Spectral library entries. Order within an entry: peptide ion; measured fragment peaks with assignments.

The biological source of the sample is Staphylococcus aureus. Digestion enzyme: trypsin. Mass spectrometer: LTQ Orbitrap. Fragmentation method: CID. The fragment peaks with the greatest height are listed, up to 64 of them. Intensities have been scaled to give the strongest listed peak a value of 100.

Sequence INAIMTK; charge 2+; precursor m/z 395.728
178.159, int 5
178.333, int 33
185.165, int 6
194.331, int 5
200.139, int 10 a2
210.025, int 20
211.109, int 6 b2-NH3
212.021, int 7
213.160, int 6
218.150, int 7
220.613, int 5
228.134, int 24 b2
247.260, int 7
248.160, int 7 y2
258.145, int 7
277.167, int 7
286.140, int 13
290.113, int 8
299.172, int 8 b3
309.108, int 13
342.232, int 6
358.124, int 6
364.209, int 23
365.516, int 7
368.229, int 9
373.165, int 10
377.044, int 7
377.134, int 7
377.159, int 6
377.653, int 8
378.026, int 38
379.019, int 54
379.201, int 12 y3
383.847, int 7
386.160, int 40
386.187, int 11
386.448, int 13
386.660, int 59
386.722, int 20 prec-H2O(2+)
387.214, int 28 prec-NH3(2+)
418.206, int 8
425.720, int 45
451.550, int 100
451.584, int 8
452.729, int 10
457.553, int 44
469.163, int 8
473.183, int 8
480.283, int 10
492.285, int 7 y4
495.247, int 8
504.242, int 36
507.249, int 12
531.288, int 19
535.760, int 7
542.305, int 13
547.770, int 7
562.326, int 12
563.322, int 54 y5
564.790, int 7
602.768, int 6
607.346, int 11
617.162, int 6
677.366, int 15 y6
Confidence: almost certain

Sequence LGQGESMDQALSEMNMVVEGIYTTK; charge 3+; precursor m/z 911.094
313.946, int 4
349.209, int 15 y3
485.235, int 4 b5
494.262, int 7 y4-H2O
512.272, int 39 y4
625.359, int 12 y5
664.793, int 7
682.378, int 80 y6
692.274, int 6
788.328, int 4
793.407, int 5 y7-H2O
796.843, int 8
801.378, int 4 y14(2+)
811.421, int 40 y7
818.333, int 4 b8
859.895, int 4
861.861, int 100
888.402, int 4
888.971, int 4
892.479, int 11 y8-H2O
893.749, int 5
899.086, int 33
939.479, int 5
946.400, int 8 b9
952.423, int 7
960.930, int 33
976.742, int 4
977.406, int 6
985.106, int 5
996.521, int 4
1009.557, int 34 y9
1017.433, int 13 b10
1025.450, int 23
1045.452, int 4
1053.961, int 32
1058.322, int 4
1071.990, int 5 y19-NH3(2+)
1080.592, int 5
1096.519, int 9
1097.006, int 7
1098.027, int 5
1102.492, int 5
1110.503, int 52
1115.015, int 4 y20-H2O(2+)
1116.018, int 6
1117.199, int 5
1119.074, int 4
1130.515, int 38 b11
1140.588, int 6 y10
1159.034, int 5
1177.584, int 4
1192.035, int 30
1203.103, int 9
1217.547, int 7 b12
1242.566, int 5
1243.061, int 16
1254.640, int 8 y11
1284.082, int 10
1328.582, int 4 b13-H2O
1346.584, int 12 b13
1477.639, int 5 b14
1623.084, int 4
1722.723, int 5 b16
1821.781, int 9 b17
Confidence: almost certain

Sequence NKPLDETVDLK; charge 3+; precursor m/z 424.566
178.333, int 12
189.087, int 7
210.026, int 21
212.021, int 27
217.082, int 18
226.119, int 7 b2-NH3
237.650, int 4 y4(2+)
243.146, int 11 b2
254.150, int 4
260.197, int 51 y2
284.659, int 14 b5(2+)
288.174, int 14 y5(2+)
309.145, int 5
311.196, int 5
318.511, int 18
319.510, int 5
326.172, int 5 internal PLD
330.166, int 8 internal ETV
334.685, int 4
335.183, int 7
338.118, int 5
343.690, int 6 y6-H2O(2+)
349.180, int 40 b6(2+)
351.694, int 4
352.696, int 7 y6(2+)
375.224, int 18 y3
376.701, int 3
382.185, int 4
390.699, int 21 b7-H2O(2+)
398.884, int 4
399.218, int 4
399.704, int 38 b7(2+)
403.839, int 4
406.048, int 8
406.181, int 20
406.885, int 22
407.033, int 28
408.028, int 7
410.209, int 7 y7(2+)
411.833, int 4
412.560, int 34
412.890, int 51
415.195, int 10
415.225, int 14
415.605, int 4
418.563, int 100 prec-H2O(3+)
440.233, int 8 b8-H2O(2+)
453.282, int 9 b4
474.293, int 53 y4
489.236, int 4
497.746, int 66 b9-H2O(2+)
506.272, int 19 y9-H2O(2+)
506.753, int 25 b9(2+)
515.277, int 18 y9(2+)
518.294, int 21
568.309, int 19 b5
575.340, int 37 y5
579.829, int 4
588.196, int 4
631.377, int 38
686.371, int 6 y6-H2O
697.351, int 9 b6
704.382, int 9 y6
752.348, int 5
Confidence: almost certain

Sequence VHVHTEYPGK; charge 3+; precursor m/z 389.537
129.102, int 2 y1-H2O
133.076, int 1
147.113, int 1 y1
166.061, int 1
166.086, int 2
193.097, int 2
209.140, int 1 a2
210.025, int 4
220.108, int 5
221.092, int 1
231.098, int 2 internal TE
237.135, int 18 b2
243.655, int 1
247.111, int 1
254.150, int 2
268.125, int 2
301.187, int 3 y3
308.177, int 5
311.144, int 1
318.790, int 12
327.658, int 2
338.183, int 2 internal VHT
343.175, int 3 b6-H2O(2+)
347.675, int 7 y6(2+)
350.511, int 11
356.514, int 18 y9(3+)
371.856, int 1
375.196, int 1
377.530, int 4
377.863, int 4
378.170, int 2
378.194, int 6
378.974, int 3
381.184, int 3
383.533, int 100 prec-H2O(3+)
401.215, int 1
402.188, int 1
407.198, int 2 y7-H2O(2+)
416.204, int 2 y7(2+)
424.706, int 1 b7-H2O(2+)
433.711, int 3 b7(2+)
446.238, int 1 y4-H2O
456.733, int 26 y8-H2O(2+)
464.251, int 10 y4
465.738, int 23 y8(2+)
473.262, int 5 b4
475.238, int 4
478.690, int 11
489.624, int 1
501.743, int 6 b9-H2O(2+)
510.749, int 11 b9(2+)
514.298, int 2
519.246, int 18
519.755, int 2
525.262, int 6 y9-H2O(2+)
533.268, int 6
534.267, int 15 y9(2+)
553.262, int 5
593.293, int 3 y5
654.310, int 1
694.341, int 4 y6
817.399, int 2
848.405, int 1 b7-H2O
866.415, int 3 b7
Confidence: almost certain